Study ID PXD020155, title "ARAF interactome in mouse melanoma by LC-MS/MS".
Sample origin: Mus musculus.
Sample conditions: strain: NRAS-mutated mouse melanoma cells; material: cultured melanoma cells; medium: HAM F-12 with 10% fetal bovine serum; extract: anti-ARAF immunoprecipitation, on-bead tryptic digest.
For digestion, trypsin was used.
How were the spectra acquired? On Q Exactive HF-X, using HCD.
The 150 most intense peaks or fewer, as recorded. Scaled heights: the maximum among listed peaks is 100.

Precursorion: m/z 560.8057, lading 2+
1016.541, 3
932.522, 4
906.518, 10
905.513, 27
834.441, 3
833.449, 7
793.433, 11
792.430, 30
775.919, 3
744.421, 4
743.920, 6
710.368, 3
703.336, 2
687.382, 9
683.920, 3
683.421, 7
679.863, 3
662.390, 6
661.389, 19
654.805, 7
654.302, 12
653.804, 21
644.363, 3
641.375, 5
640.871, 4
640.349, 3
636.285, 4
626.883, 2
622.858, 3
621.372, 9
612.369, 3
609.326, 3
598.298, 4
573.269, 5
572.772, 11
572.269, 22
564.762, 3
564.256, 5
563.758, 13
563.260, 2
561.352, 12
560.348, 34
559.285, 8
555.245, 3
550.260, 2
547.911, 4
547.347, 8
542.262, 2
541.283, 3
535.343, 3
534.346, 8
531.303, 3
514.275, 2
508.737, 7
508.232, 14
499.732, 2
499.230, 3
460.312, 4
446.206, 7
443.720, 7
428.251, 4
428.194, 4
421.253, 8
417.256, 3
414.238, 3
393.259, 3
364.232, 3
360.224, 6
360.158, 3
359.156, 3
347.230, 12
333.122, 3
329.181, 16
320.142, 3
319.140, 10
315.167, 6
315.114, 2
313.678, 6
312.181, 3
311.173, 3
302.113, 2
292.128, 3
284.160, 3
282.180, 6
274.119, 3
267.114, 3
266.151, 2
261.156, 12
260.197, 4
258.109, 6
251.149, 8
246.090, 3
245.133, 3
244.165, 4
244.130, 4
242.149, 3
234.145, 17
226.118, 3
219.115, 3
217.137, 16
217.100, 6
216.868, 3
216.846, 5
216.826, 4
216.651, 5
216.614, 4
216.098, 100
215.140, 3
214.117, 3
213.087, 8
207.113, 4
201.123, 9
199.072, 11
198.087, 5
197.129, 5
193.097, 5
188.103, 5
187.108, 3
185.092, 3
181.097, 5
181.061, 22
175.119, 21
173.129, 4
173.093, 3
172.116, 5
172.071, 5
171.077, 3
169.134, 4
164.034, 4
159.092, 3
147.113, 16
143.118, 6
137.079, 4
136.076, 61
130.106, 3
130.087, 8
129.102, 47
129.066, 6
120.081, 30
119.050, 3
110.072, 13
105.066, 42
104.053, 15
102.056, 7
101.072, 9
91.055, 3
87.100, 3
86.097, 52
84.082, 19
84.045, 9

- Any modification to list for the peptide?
  Nope.

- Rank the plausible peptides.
  SQIMNSLLSK
Confidence: 99%

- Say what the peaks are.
    147.113 y1
  234.145 y2
  347.230 y3
  460.312 y4
  547.347 y5
  661.389 y6
  792.430 y7
  905.513 y8
  216.098 b2
  329.181 b3
  129.102 y1-H2O
  130.087 y1-NH3
  644.363 y6-NH3
  1016.541 y9-NH3
  198.087 b2-H2O
  199.072 b2-NH3
  311.173 b3-H2O
  188.103 a2
  315.114 int MNS-H2O
  315.167 int NSL
  333.122 int MNS
  428.251 int NSLL
  446.206 int IMNS
  84.045 immonium Q-NH3
  84.082 immonium K-NH3
  86.097 immonium L/I
  101.072 immonium Q
  104.053 immonium M
  87.100 immonium L/I M+1
  130.106 y1-H2O M+1
  662.390 y6 M+1
  793.433 y7 M+1
  906.518 y8 M+1
Probably co-isolated: GILHLSPDVYQEMEASRHR [z=4] - y1 175.119, y2 312.181, b4 421.253, b6 621.372, b8 833.449, b9 932.522